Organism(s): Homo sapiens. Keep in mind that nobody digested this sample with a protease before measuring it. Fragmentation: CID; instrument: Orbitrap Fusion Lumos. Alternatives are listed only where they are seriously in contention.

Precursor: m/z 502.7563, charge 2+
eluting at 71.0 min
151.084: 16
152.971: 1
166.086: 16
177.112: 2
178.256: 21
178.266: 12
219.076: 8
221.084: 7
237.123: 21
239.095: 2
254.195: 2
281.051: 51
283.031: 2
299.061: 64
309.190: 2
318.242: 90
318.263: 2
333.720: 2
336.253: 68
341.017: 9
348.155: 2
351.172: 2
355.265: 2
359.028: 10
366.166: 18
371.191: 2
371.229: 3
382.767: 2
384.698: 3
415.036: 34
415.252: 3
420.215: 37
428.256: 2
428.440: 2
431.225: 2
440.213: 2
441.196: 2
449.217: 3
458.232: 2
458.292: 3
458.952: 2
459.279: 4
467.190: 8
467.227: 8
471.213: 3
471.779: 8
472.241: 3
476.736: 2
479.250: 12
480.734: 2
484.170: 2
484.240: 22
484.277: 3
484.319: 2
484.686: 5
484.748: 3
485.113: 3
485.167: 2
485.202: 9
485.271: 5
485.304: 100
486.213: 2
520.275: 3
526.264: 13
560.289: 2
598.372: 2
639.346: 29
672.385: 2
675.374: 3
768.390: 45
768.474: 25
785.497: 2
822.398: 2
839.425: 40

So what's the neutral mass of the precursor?
From (m/z − 1.00728) × 2 we get 1003.498 Da.

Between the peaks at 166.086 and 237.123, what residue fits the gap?
Measured gap 71.037 versus residue mass 71.037: a match to alanine (A).

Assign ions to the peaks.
{"y1": 166.086, "y2": 237.123, "y3-H2O": 348.155, "y3": 366.166, "y4": 479.250, "b5": 526.264, "b6": 639.346, "y6": 675.374, "b7": 768.390, "b8-NH3": 822.398, "b8": 839.425}

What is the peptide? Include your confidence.
QSNPVLEAF
Chance of being right: 0.99
Also possible: none in contention

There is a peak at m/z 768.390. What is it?
The ion b7 gives the peak at m/z 768.390; it corresponds to the first 7 residues (QSNPVLE), charge 1+.

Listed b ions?
b5, b6, b7 and b8.

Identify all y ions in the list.
y1, y2, y3, y4 and y6.